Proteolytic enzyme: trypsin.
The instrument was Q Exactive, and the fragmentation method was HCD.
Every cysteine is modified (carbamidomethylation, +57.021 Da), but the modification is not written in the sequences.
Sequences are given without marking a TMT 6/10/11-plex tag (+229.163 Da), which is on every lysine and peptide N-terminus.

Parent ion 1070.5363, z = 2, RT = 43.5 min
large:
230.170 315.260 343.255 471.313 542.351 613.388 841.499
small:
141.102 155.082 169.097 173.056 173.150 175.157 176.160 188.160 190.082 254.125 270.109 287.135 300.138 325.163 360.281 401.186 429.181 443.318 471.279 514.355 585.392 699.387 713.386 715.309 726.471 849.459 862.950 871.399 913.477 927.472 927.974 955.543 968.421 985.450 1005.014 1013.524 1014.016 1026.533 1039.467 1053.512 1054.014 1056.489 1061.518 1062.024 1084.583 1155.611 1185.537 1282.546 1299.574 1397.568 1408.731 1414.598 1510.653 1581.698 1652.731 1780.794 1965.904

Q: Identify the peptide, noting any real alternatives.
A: LQAALDNEAGGRPAMEPGN
Probability: 99%
Lower-ranked matches: -

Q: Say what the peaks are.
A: 190.082 is y2; 287.135 is y3; 715.309 is y7; 985.450 is y10; 1056.489 is y11; 1185.537 is y12; 1299.574 is y13; 1414.598 is y14; 343.255 is b1; 471.313 is b2; 542.351 is b3; 613.388 is b4; 726.471 is b5; 841.499 is b6; 955.543 is b7; 1084.583 is b8; 1155.611 is b9; 713.386 is b12++; 862.950 is b15++; 927.472 is b16++; 173.056 is y2-NH3; 270.109 is y3-NH3; 968.421 is y10-NH3; 1039.467 is y11-NH3; 1282.546 is y13-NH3; 1397.568 is y14-NH3; 1510.653 is y15-NH3; 1581.698 is y16-NH3; 1652.731 is y17-NH3; 1780.794 is y18-NH3; 1408.731 is b12-NH3; 315.260 is a1; 443.318 is a2; 514.355 is a3; 585.392 is a4; 1062.024 is precursor-NH3++; 141.102 is int PA-CO; 155.082 is int PG; 169.097 is int PA; 300.138 is int PAM; 429.181 is int PAME; 230.170 is tag ion; 927.974 is b16++ isotope